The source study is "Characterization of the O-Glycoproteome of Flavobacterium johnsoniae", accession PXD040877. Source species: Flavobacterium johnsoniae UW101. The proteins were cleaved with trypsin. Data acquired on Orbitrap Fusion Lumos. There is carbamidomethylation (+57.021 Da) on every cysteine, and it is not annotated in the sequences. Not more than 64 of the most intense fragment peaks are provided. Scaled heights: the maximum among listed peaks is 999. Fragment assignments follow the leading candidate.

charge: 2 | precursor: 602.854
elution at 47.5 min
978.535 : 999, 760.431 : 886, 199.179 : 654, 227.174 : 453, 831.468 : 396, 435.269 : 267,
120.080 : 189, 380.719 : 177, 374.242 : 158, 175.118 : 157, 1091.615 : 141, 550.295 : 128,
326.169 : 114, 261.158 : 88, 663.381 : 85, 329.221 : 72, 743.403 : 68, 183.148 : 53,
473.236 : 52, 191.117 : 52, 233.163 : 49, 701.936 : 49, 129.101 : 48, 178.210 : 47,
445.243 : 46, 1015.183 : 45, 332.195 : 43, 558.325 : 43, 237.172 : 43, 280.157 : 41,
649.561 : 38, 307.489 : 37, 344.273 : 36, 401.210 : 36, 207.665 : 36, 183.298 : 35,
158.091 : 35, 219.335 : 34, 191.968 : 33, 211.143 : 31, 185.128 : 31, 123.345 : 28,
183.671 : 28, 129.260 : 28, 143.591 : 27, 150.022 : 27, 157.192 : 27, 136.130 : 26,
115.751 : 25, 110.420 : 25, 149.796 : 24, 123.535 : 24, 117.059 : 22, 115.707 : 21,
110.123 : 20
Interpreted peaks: 175.118 [y1 +R] | 435.269 [y3 +FL] | 550.295 [y4 +D] | 663.381 [y5 +L] | 332.195 [y5++] | 760.431 [y6 +P] | 380.719 [y6++] | 831.468 [y7 +A] | 978.535 [y8 +F] | 1091.615 [y9 +L] | 227.174 [b2 +IL] | 374.242 [b3 +F] | 158.091 [y1-NH3] | 743.403 [y6-NH3] | 199.179 [a2] | 183.148 [int PL-CO] | 211.143 [int PL] | 233.163 [int LF-CO] | 261.158 [int LF] | 326.169 [int PLD] | 473.236 [int PLDF] | 120.080 [imm F]
Matches:
#1 ILFAPLDFLR, probability 0.99
Modifications: none
Theoretical neutral mass: 1203.7016 Da
Share of listed intensity explained: 82%
Cleavages seen: 8 of 9
Protein match: Uracil phosphoribosyltransferase (Fjoh_1042, A5FL50)
Residues: 15-24
Protein's organism: Flavobacterium johnsoniae
Measured neutral mass: 1203.693 Da
Cleavage: one end was not made by the enzyme
Order taken from the database: F8-L9